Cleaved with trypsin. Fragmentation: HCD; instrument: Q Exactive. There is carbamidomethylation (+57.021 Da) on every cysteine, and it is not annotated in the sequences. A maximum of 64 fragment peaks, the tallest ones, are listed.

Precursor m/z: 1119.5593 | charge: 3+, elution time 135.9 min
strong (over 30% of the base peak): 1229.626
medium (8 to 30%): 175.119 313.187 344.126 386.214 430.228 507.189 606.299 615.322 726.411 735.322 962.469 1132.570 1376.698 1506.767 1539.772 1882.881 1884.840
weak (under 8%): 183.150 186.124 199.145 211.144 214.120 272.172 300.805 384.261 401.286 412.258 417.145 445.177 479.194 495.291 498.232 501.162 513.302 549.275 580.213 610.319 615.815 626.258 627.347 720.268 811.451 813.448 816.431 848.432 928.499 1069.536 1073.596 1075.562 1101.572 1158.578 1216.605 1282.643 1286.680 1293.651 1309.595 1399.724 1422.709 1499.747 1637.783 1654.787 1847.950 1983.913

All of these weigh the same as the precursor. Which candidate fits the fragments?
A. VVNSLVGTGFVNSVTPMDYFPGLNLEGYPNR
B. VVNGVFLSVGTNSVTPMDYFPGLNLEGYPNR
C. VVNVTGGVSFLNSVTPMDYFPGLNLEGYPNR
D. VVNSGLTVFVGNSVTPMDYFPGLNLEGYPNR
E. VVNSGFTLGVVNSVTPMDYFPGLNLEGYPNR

Result: C, VVNVTGGVSFLNSVTPMDYFPGLNLEGYPNR. Count the b and y ions that match: 20 for A, 18 for B, 24 for C, 18 for D and 18 for E.

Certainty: 0.99
Assignments:
175.12	y1
186.12	int(VN-CO)
199.15	b2
214.12	int(VN)
313.19	b3
344.13	int(PMD)
384.26	a4
386.21	y3
412.26	b4
445.18	int(TPMD)
495.29	b5-H2O
507.19	int(PMDY)
513.30	b5
549.28	y4
606.30	y5
610.32	b7-NH3
615.32	y11²⁺
627.35	b7
726.41	b8
813.45	b9
848.43	y7
962.47	y8
1073.60	b11
1075.56	y9
1132.57	y10
1229.63	y11
1376.70	y12
1422.71	y26²⁺
1539.77	y13
1637.78	y14-NH3
1654.79	y14
1882.88	y16
1983.91	y17